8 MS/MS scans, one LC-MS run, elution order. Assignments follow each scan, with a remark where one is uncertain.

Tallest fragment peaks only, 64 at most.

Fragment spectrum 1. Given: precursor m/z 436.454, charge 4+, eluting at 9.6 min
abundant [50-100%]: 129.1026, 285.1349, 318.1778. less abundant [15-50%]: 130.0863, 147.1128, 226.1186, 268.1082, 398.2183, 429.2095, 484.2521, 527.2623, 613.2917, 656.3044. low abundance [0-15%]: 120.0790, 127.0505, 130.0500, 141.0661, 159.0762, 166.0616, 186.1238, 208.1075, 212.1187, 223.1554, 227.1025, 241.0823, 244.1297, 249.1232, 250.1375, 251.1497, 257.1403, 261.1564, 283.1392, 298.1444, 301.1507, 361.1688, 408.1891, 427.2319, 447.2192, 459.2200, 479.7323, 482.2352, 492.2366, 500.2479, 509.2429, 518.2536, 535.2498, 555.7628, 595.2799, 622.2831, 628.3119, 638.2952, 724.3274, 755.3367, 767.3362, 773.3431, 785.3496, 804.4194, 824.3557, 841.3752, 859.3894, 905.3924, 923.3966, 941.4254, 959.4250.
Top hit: FHIEEEGKGT[Dehydrated]DAEGNK (prob. 45%) or FHIEEEGKGTD[Dehydrated]AEGNK (prob. 40%)
Same sequence; the site is what is uncertain.
From protein: Phosphoglycerate kinase (SMACR_03048, A0A8S8ZW14)
Interpreted peaks for the first candidate:
120.0790: Imm-F
129.1026: y1-H2O
130.0863: y1-NH3
141.0661: internal GT[Dehydrated]
147.1128: y1
186.1238: internal GK
223.1554: internal HI-CO
244.1297: y2-NH3
251.1497: internal HI
257.1403: a2
261.1564: y2
285.1349: b2
301.1507: y9+++
318.1778: y3
398.2183: b3
429.2095: y4-H2O
447.2192: y4
479.7323: y10++
500.2479: y5-H2O
518.2536: y5
527.2623: b4
535.2498: y11-H2O++
555.7628: b10++
628.3119: a5
638.2952: b5-H2O
656.3044: b5
755.3367: y8-H2O
767.3362: b6-H2O
773.3431: y8
785.3496: b6
824.3557: b7-H2O
941.4254: y10-NH3

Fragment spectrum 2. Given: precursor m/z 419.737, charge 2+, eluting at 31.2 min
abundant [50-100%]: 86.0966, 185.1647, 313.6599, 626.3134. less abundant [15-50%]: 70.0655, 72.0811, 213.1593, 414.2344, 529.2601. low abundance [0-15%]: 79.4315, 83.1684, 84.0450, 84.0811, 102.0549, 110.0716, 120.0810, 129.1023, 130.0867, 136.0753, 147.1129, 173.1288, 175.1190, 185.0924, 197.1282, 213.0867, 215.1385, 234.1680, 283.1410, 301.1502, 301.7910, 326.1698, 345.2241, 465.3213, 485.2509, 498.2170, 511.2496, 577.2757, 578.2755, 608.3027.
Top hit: VIPDLN[Ammonia-loss]GK (prob. 75%)
Interpreted peaks:
70.0655: Imm-P
72.0811: Imm-V
84.0811: Imm-K-NH3
86.0966: Imm-L/I
129.1023: y1-H2O
130.0867: y1-NH3
147.1129: y1
185.0924: internal PD-CO
185.1647: a2
213.0867: internal PD
213.1593: b2
283.1410: y3-H2O
301.1502: y3
313.6599: y6++
326.1698: internal IPD
414.2344: y4
511.2496: y5-H2O
529.2601: y5
608.3027: y6-H2O
626.3134: y6

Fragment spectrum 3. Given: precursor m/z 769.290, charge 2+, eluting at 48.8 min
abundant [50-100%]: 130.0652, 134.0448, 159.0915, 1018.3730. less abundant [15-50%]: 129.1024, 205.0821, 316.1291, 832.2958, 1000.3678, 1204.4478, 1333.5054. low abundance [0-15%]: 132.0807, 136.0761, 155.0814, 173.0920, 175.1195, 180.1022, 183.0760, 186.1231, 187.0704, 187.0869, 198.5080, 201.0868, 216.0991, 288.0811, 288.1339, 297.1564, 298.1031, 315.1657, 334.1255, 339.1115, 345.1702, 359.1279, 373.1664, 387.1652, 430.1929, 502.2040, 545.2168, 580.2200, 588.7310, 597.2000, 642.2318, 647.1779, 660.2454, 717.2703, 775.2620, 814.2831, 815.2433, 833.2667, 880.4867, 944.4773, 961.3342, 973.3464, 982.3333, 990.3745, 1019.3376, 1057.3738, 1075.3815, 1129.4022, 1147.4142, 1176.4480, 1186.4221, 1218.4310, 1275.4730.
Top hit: GKEDDDGDWWEAD (prob. 99%)
Calculated monoisotopic mass: 1536.5641 Da
Cleavages seen: 11 of 12
From protein: Peptide hydrolase (SMACR_04453, A0A8S9A121)
Residues whose order the peaks leave open: G1-K2
Interpreted peaks:
134.0448: y1
159.0915: Imm-W
173.0920: internal EA-CO
183.0760: internal EA-H2O
186.1231: b2
187.0704: y2-H2O
201.0868: internal EA
205.0821: y2
288.0811: internal DDG
288.1339: internal WE-CO
297.1564: b3-H2O
315.1657: b3
316.1291: internal WE
334.1255: y3
345.1702: internal WW-CO
373.1664: internal WW
387.1652: internal WEA
430.1929: b4
545.2168: b5
642.2318: b6-H2O
660.2454: b6
717.2703: b7
814.2831: b8-H2O
832.2958: b8
990.3745: a9
1000.3678: b9-H2O
1018.3730: b9
1204.4478: b10
1333.5054: b11

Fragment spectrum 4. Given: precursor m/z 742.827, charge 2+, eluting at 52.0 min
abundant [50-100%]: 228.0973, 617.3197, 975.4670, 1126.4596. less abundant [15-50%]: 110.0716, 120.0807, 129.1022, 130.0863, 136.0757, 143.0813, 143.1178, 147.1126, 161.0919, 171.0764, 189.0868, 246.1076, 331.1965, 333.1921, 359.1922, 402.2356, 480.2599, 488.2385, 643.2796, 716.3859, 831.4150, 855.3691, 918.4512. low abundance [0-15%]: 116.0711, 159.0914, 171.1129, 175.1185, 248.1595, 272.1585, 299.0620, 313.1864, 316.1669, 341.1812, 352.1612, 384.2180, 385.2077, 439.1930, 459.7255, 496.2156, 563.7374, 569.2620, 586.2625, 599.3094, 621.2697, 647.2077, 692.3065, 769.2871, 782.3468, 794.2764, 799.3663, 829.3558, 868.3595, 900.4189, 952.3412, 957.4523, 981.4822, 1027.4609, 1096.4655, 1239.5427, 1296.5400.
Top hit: STGIC[Trioxidation]GSDVHFWK (prob. 90%)
Calculated monoisotopic mass: 1483.6402 Da
Cleavages seen: 11 of 12
From protein: L-arabinitol 4-dehydrogenase (SMACR_01326, A0A8S8ZWD2)
Residues whose order the peaks leave open: S1-T2
Interpreted peaks:
110.0716: Imm-H
120.0807: Imm-F
129.1022: y1-H2O
130.0863: y1-NH3
143.1178: internal GI-CO
147.1126: y1
159.0914: Imm-W
161.0919: a2
171.0764: b2-H2O
171.1129: internal GI
189.0868: b2
228.0973: b3-H2O
246.1076: b3
272.1585: internal TGI
316.1669: y2-NH3
331.1965: a4
333.1921: y2
341.1812: b4-H2O
352.1612: internal DVH
359.1922: b4
439.1930: internal SDVH
459.7255: y7++
480.2599: y3
488.2385: y8++
563.7374: y9++
599.3094: y4-H2O
617.3197: y4
716.3859: y5
831.4150: y6
918.4512: y7
957.4523: y8-H2O
975.4670: y8
1126.4596: y9
1239.5427: y10

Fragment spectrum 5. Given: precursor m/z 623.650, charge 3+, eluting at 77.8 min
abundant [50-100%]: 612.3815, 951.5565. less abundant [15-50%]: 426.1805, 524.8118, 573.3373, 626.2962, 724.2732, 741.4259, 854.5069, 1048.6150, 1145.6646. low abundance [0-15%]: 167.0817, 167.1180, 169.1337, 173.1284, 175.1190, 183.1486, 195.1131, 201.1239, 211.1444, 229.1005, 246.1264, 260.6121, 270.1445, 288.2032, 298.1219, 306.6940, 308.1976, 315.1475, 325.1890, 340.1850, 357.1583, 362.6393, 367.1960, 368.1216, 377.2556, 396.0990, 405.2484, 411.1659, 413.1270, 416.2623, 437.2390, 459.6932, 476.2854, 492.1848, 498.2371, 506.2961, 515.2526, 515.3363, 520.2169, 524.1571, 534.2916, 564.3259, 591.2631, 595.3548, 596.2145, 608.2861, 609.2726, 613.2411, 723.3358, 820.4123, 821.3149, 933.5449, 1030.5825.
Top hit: TVS[Phospho]PMQPPPLEPVQLR (prob. 95%)
Calculated monoisotopic mass: 1867.9267 Da
Cleavages seen: 13 of 15
From protein: TLDc domain-containing protein (SMACR_03491, A0A8S8ZKI1)
Residues whose order the peaks leave open: T1-V2, P4-M5
Interpreted peaks:
167.1180: internal PP-CO
173.1284: a2
175.1190: y1
183.1486: internal PL-CO
195.1131: internal PP
201.1239: b2
211.1444: internal PL
229.1005: internal PM
270.1445: b3-H3PO4
288.2032: y2
306.6940: y5++
308.1976: internal PPL
325.1890: internal PVQ
340.1850: internal PLE
357.1583: internal PMQ
367.1960: b4-H3PO4
368.1216: b3
396.0990: internal S[Phospho]PM
405.2484: internal PPPL
416.2623: y3
437.2390: internal PPLE
476.2854: y8++
498.2371: b5-H3PO4
515.3363: y4
524.1571: internal S[Phospho]PMQ
524.8118: y9++
534.2916: internal PPPLE
564.3259: y10-H2O++
573.3373: y10++
595.3548: y5-NH3
596.2145: b5
612.3815: y5
626.2962: b6-H3PO4
724.2732: b6
741.4259: y6
854.5069: y7
933.5449: y8-H2O
951.5565: y8
1048.6150: y9
1145.6646: y10

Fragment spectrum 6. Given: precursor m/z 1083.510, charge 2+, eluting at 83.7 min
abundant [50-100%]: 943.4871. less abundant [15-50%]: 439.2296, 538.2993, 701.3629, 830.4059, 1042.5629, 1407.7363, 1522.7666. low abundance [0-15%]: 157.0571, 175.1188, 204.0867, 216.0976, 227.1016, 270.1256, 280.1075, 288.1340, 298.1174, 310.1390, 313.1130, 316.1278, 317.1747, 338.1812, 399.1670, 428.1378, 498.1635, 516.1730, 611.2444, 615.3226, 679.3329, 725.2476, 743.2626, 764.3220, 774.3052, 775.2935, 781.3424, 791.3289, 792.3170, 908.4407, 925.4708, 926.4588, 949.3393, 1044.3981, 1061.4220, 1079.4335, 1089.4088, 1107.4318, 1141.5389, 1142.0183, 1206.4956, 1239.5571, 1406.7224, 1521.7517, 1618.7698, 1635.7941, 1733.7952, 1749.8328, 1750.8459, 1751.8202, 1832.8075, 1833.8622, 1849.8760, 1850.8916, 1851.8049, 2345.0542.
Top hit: EWTNNDN[Ammonia-loss]GPLVLEYVTYR (prob. 55%) or EWTNN[Ammonia-loss]DNGPLVLEYVTYR (prob. 15%)
Same sequence; the site is what is uncertain.
Interpreted peaks for the first candidate:
175.1188: y1
216.0976: internal TN
288.1340: a2
298.1174: b2-H2O
316.1278: b2
338.1812: y2
399.1670: b3-H2O
439.2296: y3
538.2993: y4
701.3629: y5
743.2626: b6-NH3
830.4059: y6
925.4708: y7-H2O
926.4588: y7-NH3
943.4871: y7
1042.5629: y8
1107.4318: b10-NH3
1206.4956: b11-NH3
1406.7224: y12
1407.7363: y12 iso1
1521.7517: y13
1618.7698: y14-NH3
1635.7941: y14
1749.8328: y15
1833.8622: y16-NH3
1850.8916: y16

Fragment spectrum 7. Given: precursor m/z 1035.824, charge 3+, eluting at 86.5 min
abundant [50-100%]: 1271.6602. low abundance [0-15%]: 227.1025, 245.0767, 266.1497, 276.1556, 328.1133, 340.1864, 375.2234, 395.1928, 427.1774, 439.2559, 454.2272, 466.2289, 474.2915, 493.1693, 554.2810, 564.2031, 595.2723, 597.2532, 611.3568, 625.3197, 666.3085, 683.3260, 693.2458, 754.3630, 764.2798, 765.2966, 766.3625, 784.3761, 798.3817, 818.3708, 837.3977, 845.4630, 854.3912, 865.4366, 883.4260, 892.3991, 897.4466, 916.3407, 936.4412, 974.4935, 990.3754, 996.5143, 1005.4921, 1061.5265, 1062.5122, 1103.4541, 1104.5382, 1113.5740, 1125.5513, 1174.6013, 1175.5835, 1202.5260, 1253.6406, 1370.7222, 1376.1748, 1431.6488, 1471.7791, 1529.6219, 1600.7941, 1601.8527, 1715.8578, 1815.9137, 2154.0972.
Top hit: ST[Phospho]PSVEAEAPEIVDETVPLSESFHVVEK (prob. 35%) or S[Phospho]TPSVEAEAPEIVDETVPLSESFHVVEK (prob. 30%) or STPS[Phospho]VEAEAPEIVDETVPLSESFHVVEK (prob. 25%)
Same sequence; the site is what is uncertain.
From protein: Uncharacterized protein (SMACR_03978, A0A8S9A0S3)
Interpreted peaks for the first candidate:
227.1025: internal PE
245.0767: internal DE
276.1556: y2
340.1864: internal PEI
375.2234: y3
439.2559: internal PEIV
454.2272: b5-H3PO4
474.2915: y4
554.2810: internal PEIVD
611.3568: y5
683.3260: internal PEIVDE
854.3912: b9-H3PO4
974.4935: y8
1061.5265: y9
1174.6013: y10
1253.6406: y11-H2O
1271.6602: y11
1370.7222: y12
1471.7791: y13
1715.8578: y15
2154.0972: y19

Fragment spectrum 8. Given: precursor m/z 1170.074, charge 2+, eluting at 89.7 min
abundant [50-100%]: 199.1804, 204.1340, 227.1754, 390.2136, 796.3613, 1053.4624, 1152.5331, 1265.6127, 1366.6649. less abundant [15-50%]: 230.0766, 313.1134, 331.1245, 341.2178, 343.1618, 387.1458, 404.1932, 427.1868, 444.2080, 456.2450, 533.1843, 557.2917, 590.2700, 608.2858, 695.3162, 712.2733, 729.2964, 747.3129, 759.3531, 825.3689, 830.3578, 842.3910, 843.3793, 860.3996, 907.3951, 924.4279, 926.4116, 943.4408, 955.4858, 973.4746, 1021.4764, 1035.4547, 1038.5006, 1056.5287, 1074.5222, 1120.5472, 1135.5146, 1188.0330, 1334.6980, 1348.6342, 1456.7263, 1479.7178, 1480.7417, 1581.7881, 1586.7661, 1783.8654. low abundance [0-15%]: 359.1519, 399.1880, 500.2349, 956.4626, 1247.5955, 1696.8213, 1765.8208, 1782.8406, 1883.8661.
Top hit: LINDTSDTLTLVEQTSW[Dioxidation]WGK (prob. 90%)
Calculated monoisotopic mass: 2338.1329 Da
Cleavages seen: 16 of 19
From protein: Fruit body lectin homologue (tap1, Q50IV4)
Residues whose order the peaks leave open: S6-D7, G19-K20
Interpreted peaks:
199.1804: a2
204.1340: y2
227.1754: b2
230.0766: internal ND
313.1134: internal NDT-H2O
331.1245: internal NDT
341.2178: b3
343.1618: internal IND
390.2136: y3
444.2080: internal INDT
456.2450: b4
557.2917: b5
590.2700: y4-H2O
608.2858: y4
695.3162: y5
759.3531: b7
796.3613: y6
842.3910: b8-H2O
843.3793: b8-NH3
860.3996: b8
907.3951: y7-NH3
924.4279: y7
956.4626: b9-NH3
973.4746: b9
1035.4547: y8-H2O
1053.4624: y8
1056.5287: b10-H2O
1074.5222: b10
1135.5146: y9-NH3
1152.5331: y9
1247.5955: y10-H2O
1265.6127: y10
1366.6649: y11
1765.8208: y15-NH3
1782.8406: y15

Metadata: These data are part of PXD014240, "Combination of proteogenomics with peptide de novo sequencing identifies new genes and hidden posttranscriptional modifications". The sample under study is from Sordaria macrospora. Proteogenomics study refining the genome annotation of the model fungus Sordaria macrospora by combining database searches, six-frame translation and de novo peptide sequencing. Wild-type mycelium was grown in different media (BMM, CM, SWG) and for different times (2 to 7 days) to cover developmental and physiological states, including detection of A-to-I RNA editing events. Sample details: strain: R19027 (wild type); genotype: wild type; genome: PRJNA391581; material: mycelium; time: 7 days; medium: BMM liquid medium; method: trypsin digestion, pH 8. Proteins were subjected to digestion with trypsin.